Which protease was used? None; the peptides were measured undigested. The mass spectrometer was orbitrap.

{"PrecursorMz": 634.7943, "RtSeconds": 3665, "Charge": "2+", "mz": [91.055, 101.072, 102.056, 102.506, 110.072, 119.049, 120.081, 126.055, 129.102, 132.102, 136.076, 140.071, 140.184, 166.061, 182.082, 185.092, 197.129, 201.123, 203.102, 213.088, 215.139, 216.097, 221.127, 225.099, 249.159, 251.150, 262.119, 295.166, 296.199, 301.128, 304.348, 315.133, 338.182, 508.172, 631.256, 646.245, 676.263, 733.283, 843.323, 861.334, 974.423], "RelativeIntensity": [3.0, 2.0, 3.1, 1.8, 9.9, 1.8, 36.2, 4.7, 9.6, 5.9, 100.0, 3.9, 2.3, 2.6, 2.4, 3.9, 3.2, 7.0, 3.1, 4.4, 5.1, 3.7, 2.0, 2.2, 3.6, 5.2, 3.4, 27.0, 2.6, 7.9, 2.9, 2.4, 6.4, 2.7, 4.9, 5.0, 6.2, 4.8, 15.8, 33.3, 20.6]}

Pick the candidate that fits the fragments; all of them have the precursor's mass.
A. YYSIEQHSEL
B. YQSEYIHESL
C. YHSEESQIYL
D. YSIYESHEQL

Choice C, YHSEESQIYL.

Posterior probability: 99%
Ions assigned: 101.072 (imm Q), 102.056 (imm E), 110.072 (imm H), 132.102 (y1), 136.076 (imm Y), 216.097 (internal SQ), 225.099 (internal HS), 295.166 (y2), 301.128 (b2), 646.245 (b5), 733.283 (b6), 843.323 (b7-H2O), 861.334 (b7), 974.423 (b8)